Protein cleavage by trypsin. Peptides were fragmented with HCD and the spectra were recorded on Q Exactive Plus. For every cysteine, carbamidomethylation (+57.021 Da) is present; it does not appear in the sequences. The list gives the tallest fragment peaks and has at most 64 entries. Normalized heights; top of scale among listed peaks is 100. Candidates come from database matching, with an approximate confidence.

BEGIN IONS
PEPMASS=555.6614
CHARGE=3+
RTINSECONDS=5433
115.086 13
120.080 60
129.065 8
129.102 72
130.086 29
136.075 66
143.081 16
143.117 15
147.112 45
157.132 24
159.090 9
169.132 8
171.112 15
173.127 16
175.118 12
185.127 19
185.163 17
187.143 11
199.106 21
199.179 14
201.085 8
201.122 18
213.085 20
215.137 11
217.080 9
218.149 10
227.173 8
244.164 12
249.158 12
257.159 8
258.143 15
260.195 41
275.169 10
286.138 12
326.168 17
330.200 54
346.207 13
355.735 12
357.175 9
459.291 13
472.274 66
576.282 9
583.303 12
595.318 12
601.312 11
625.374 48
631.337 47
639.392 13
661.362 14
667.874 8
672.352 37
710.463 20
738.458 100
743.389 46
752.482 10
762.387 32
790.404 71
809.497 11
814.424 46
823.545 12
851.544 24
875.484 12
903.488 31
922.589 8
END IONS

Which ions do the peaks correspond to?
y1 +K = 147.11, y2 +L = 260.20, y4 +PD = 472.27, y5 +E = 601.31, y6 +A = 672.35, y7 +A = 743.39, y8 +A = 814.42, b6 = 625.37, b7 +L = 738.46, b8 +L = 851.54, y1-H2O = 129.10, y1-NH3 = 130.09, y5-H2O = 583.30, a7 = 710.46, a8 = 823.55, internal PDL = 326.17

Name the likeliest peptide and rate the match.
1) VQRAVALLAAAEPDLK (99%)

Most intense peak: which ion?
It is b7 at m/z 738.458: the first 7 residues (VQRAVAL), charge 1+.